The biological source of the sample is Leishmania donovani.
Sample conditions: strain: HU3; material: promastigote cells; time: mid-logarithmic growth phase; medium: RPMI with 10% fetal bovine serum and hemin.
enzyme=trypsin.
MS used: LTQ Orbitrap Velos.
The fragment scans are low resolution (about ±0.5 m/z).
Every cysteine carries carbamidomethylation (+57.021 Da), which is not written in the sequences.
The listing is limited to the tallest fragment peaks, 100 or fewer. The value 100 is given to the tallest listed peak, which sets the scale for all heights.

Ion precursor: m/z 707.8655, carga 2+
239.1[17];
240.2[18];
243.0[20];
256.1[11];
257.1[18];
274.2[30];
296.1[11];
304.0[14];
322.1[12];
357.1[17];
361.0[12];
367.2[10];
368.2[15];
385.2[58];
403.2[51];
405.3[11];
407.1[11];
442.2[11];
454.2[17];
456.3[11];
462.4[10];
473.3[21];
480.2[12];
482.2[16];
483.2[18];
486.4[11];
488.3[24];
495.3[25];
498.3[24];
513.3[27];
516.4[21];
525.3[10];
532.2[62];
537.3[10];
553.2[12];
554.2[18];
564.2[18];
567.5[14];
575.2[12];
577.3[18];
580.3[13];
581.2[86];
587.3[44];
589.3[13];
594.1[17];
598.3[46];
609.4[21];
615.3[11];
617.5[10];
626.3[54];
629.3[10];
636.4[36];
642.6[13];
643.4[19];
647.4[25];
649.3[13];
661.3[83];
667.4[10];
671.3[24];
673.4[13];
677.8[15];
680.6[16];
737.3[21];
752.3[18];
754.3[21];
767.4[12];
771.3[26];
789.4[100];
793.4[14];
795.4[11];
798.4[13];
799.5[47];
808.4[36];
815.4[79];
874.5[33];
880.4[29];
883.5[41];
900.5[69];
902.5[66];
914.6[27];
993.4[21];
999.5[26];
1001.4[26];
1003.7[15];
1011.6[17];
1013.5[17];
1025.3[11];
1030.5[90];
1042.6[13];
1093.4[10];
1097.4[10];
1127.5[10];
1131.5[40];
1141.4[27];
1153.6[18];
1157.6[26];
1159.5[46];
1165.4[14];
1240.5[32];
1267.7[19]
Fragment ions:
b3+: 256.1
y2+: 274.2
b4-H2O+: 367.2
b4+: 385.2
y3+: 403.2
b5-H2O+: 495.3
b5+: 513.3
y4+: 532.2
y9++: 580.3
b6-NH3+: 609.4
b6+: 626.3
y5+: 661.3
b7+: 754.3
y6-H2O+: 771.3
y6+: 789.4
b8+: 883.5
y7+: 902.5
y8-NH3+: 1013.5
y8+: 1030.5
b10+: 1141.4
y9+: 1159.5
b11+: 1240.5
Candidate: AAIEQLQEEEVR
How sure: 99%
Also possible: none
PTMs: none
Calculated mass: 1413.7100 Da
Precursor error: +4.6 ppm
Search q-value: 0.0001
Protein match: Small glutamine-rich tetratricopeptide repeat protein, putative (CGC20_6465, A0A3S7X3N8)
Position in protein: 349-360
Residues whose order the peaks leave open: A1-I3